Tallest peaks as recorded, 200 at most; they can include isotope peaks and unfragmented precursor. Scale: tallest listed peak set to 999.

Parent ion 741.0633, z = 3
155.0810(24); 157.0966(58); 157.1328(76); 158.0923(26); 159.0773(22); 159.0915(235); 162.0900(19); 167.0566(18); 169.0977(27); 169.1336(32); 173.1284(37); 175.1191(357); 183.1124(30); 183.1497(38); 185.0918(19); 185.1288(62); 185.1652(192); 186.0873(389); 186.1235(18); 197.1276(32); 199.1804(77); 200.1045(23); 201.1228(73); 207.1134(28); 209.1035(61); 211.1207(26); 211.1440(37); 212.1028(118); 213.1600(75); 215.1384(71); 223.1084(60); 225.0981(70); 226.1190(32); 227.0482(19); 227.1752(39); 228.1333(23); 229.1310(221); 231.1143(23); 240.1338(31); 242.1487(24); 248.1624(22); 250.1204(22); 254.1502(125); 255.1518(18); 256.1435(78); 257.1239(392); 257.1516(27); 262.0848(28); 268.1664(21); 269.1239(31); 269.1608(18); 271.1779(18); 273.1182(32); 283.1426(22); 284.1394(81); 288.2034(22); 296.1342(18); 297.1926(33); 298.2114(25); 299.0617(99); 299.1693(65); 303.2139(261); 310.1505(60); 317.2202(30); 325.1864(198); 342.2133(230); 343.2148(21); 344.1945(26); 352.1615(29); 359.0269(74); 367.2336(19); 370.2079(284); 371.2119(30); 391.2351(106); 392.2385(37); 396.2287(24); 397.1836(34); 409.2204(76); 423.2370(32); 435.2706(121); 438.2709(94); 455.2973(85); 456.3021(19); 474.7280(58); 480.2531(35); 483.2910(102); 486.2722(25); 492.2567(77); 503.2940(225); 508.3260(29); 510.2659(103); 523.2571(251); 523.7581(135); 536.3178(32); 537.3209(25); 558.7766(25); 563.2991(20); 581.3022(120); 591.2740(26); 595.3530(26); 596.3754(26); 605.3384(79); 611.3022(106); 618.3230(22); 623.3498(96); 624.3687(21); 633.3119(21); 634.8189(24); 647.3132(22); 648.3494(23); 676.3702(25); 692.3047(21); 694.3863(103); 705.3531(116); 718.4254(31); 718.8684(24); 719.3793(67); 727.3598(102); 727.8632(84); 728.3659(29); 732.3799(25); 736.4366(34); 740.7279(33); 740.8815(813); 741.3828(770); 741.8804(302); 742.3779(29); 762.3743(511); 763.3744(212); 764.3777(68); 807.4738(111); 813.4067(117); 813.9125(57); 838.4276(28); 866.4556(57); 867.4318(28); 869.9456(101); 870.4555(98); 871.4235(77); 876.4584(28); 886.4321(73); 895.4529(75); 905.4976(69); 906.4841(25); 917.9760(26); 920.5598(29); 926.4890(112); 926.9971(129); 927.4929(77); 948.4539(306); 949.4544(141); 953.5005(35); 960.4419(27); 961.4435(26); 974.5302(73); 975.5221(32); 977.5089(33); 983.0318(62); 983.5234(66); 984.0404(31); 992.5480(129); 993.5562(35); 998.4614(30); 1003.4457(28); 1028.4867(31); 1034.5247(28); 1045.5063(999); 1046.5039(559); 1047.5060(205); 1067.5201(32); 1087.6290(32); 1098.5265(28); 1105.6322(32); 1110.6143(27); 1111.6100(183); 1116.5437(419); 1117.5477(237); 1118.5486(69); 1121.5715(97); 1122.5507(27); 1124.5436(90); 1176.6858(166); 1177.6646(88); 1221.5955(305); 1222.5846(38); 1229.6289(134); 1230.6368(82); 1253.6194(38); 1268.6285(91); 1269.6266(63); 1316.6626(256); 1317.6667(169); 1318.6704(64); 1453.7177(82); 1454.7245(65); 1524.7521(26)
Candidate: GGAALLITAHSIAPWGSDAEKR (prob. 0.99)
Theoretical neutral mass: 2220.1651 Da | Precursor mass error: +1.3 ppm | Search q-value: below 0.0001 | Neutral mass: 2220.168 Da | Residues whose order the peaks leave open: G1-A3, A19-E20
Peak identities: internal AL-CO at 157.1328, a3 at 158.0923, immonium W at 159.0915, internal AP at 169.0977, internal SI-CO at 173.1284, y1 at 175.1191, internal SI-H2O at 183.1124, internal AL at 185.1288, b3 at 186.0873, internal IT-H2O at 197.1276, internal LL-CO at 199.1804, internal GAA at 200.1045, internal SI at 201.1228, internal AH at 209.1035, internal IT at 215.1384, internal HS at 225.0981, internal LL at 227.1752, a4 at 229.1310, internal PW-CO at 256.1435, b4 at 257.1239, internal PW at 284.1394, internal AHS at 296.1342, internal ALL at 298.2114, y2 at 303.2139, internal TAH at 310.1505, a5 at 342.2133, a5 isotope at 343.2148, b5 at 370.2079, b5 isotope at 371.2119, internal TAHS at 397.1836, internal AHSI at 409.2204, internal ITAH at 423.2370, a6 at 455.2973, a6 isotope at 456.3021, y8++ at 474.7280, b6 at 483.2910, y4-NH3 at 486.2722, y4 at 503.2940, y9++ at 523.2571, y9++ isotope at 523.7581, y10++ at 558.7766, b7 at 596.3754, y5 at 618.3230, y6 at 705.3531, y13++ at 727.3598, y13++ isotope at 727.8632, y13++ 2nd isotope at 728.3659, y7 at 762.3743, y7 isotope at 763.3744, y7 2nd isotope at 764.3777, y15++ at 813.4067, y15++ isotope at 813.9125, y16++ at 869.9456, y17-NH3++ at 917.9760, y17++ at 926.4890, y17++ isotope at 926.9971, y17++ 2nd isotope at 927.4929, y8 at 948.4539, y8 isotope at 949.4544, y18++ at 983.0318, b11 at 992.5480, b11 isotope at 993.5562, y9-NH3 at 1028.4867, y9 at 1045.5063, y9 isotope at 1046.5039, y9 2nd isotope at 1047.5060, b12-H2O at 1087.6290, y10-H2O at 1098.5265, b12 at 1105.6322, y10 at 1116.5437, y10 isotope at 1117.5477, y10 2nd isotope at 1118.5486, y11 at 1229.6289, y11 isotope at 1230.6368, y12 at 1316.6626, y12 isotope at 1317.6667, y12 2nd isotope at 1318.6704, y13 at 1453.7177, y13 isotope at 1454.7245, y14 at 1524.7521

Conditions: Sample: Dreissena polymorpha. The proteins underwent trypsin digestion. Run on Q Exactive.